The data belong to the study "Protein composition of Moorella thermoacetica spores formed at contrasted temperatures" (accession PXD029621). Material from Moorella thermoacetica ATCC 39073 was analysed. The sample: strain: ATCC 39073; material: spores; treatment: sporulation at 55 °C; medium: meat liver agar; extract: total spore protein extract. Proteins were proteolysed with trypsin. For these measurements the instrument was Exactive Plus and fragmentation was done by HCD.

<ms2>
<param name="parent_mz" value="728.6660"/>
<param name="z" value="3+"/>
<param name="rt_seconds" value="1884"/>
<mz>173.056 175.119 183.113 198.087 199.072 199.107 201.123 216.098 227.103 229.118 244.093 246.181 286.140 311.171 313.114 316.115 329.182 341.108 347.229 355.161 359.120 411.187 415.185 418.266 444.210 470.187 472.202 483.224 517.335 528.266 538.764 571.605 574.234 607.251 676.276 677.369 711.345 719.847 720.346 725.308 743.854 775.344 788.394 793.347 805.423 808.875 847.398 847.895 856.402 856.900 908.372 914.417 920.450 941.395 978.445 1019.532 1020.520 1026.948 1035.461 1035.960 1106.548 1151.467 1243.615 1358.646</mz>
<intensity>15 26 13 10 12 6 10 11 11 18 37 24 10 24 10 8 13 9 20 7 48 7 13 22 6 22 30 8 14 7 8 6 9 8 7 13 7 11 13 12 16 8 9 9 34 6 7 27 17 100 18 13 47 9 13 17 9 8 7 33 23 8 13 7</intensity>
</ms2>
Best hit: LDGADPEGAN[Deamidated]HSVDQC[Carbamidomethyl]VATVK
Confidence: 0.98
Mods: deamidation on N10 and carbamidomethylation on C16 | Mass error: -1.8 ppm | Intensity explained: 69% | Cleavages seen: 17 of 20 | Source protein: Corrinoid/iron-sulfur protein small subunit (acsD, Q07341) | Location: 102-122 | Protein's organism: Moorella thermoacetica | Stretches of unproven order: P6-E7, G8-A9, V20-K21
Ion assignments:
173.056 → internal DG
199.107 → internal PE-CO
201.123 → a2
216.098 → internal DQ-CO
227.103 → internal PE
229.118 → b2
244.093 → internal DQ
246.181 → y2
286.140 → b3
347.229 → y3
355.161 → internal PEGA
359.120 → internal DGAD
418.266 → y4
444.210 → a5
470.187 → internal PEGAN[Deamidated]
472.202 → b5
517.335 → y5
574.234 → b12-H2O++
607.251 → internal PEGAN[Deamidated]H
677.369 → y6
743.854 → y14++
788.394 → y7-NH3
805.423 → y7
847.895 → y16-H2O++
856.900 → y16++
914.417 → y17++
920.450 → y8
941.395 → b10
978.445 → y19++
1019.532 → y9
1026.948 → y20-H2O++
1035.960 → y20++
1106.548 → y10
1243.615 → y11
1358.646 → y12